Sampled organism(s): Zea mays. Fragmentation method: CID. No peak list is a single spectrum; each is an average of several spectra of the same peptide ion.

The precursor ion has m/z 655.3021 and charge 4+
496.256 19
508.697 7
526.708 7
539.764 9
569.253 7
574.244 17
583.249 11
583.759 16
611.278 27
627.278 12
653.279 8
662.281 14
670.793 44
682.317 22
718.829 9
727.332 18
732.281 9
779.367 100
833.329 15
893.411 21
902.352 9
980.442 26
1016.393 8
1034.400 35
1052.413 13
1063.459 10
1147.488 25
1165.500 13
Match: EPQEHETSNLISSWSNPADSHPR
Match probability: 99%
PTMs: none; Formula: C110H164N34O41; Matched intensity: 89%; Bonds covered: 11 of 22; Residues whose order the peaks leave open: E1-N9, S20-R23
Matched peaks: [(496.256, "y4"), (611.278, "y5"), (682.317, "y6"), (779.367, "y7"), (893.411, "y8"), (980.442, "y9"), (583.759, "y10++"), (627.278, "y11++"), (670.793, "y12++"), (727.332, "y13++"), (1052.413, "b9"), (526.708, "b9++"), (1165.500, "b10"), (583.249, "b10++"), (662.281, "y12-NH3++"), (718.829, "y13-NH3++"), (732.281, "b6-H2O"), (833.329, "b7-H2O"), (1034.400, "b9-H2O"), (1147.488, "b10-H2O"), (574.244, "b10-H2O++")]